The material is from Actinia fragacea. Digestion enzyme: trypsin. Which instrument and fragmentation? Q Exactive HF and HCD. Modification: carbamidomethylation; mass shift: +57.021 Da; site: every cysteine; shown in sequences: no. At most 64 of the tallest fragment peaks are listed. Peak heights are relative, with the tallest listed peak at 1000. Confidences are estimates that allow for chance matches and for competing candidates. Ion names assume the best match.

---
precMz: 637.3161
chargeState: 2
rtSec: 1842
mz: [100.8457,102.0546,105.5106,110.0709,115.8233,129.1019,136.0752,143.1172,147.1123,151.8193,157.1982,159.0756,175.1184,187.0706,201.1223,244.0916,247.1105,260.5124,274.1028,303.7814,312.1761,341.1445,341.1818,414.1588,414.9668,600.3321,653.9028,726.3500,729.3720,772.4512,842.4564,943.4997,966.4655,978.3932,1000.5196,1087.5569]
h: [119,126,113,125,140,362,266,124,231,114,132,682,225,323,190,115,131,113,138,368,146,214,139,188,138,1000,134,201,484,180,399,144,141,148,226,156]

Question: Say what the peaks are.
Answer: E immonium (102.05); y1-H2O (129.10); y1 (147.11); a2 (159.08); b2 (187.07); internal NE (244.09); b3 (274.10); internal EPN (341.14); b5-H2O (414.16); y5 (600.33); y6 (729.37); y7 (842.46); y8 (943.50); y9 (1000.52); y10 (1087.56)

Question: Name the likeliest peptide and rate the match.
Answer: DASGTIEPNELK
Match probability: 99%